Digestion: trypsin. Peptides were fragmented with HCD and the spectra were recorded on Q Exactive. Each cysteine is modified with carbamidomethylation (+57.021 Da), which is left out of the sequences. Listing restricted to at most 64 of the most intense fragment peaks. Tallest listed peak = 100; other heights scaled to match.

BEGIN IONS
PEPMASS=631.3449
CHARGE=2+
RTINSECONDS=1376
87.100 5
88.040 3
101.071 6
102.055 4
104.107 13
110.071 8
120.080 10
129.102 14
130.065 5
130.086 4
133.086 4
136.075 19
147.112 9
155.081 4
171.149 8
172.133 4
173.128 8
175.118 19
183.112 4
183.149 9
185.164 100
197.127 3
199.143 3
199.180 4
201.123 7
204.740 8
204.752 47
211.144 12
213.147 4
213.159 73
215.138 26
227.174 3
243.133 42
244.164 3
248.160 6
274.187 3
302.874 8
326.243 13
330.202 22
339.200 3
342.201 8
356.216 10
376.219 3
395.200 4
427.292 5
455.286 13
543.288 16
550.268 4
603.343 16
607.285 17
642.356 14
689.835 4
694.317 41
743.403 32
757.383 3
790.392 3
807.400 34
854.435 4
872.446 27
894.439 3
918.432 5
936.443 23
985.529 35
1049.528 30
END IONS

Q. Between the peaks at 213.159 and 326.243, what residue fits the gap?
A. The spacing of 113.084 matches leucine or isoleucine (L/I), whose residue mass is 113.084.

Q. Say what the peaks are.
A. 102.055 [Imm-E] | 173.128 [LS-CO internal] | 175.118 [y1] | 183.112 [LS-H2O internal] | 185.164 [a2] | 201.123 [LS internal] | 213.159 [b2] | 215.138 [LE-CO internal] | 243.133 [LE internal] | 274.187 [y2] | 326.243 [b3] | 342.201 [VLE internal] | 356.216 [LEL internal] | 395.200 [y7-H2O^2] | 427.292 [a4] | 455.286 [b4] | 543.288 [y5-CH4SO] | 550.268 [y4] | 607.285 [y5] | 694.317 [y6] | 743.403 [y7-CH4SO] | 807.400 [y7] | 872.446 [y8-CH4SO] | 918.432 [y8-H2O] | 936.443 [y8] | 985.529 [y9-CH4SO] | 1049.528 [y9]

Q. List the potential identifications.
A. LVLELSGEM(+15.99)VR
Confidence: 99%
Could also be: none in contention

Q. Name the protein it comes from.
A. NADH dehydrogenase [ubiquinone] iron-sulfur protein 2, mitochondrial (Ndufs2, Q91WD5), residues 97 to 107.

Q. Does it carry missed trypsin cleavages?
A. There are none.

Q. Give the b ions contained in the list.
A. b2, b3 and b4.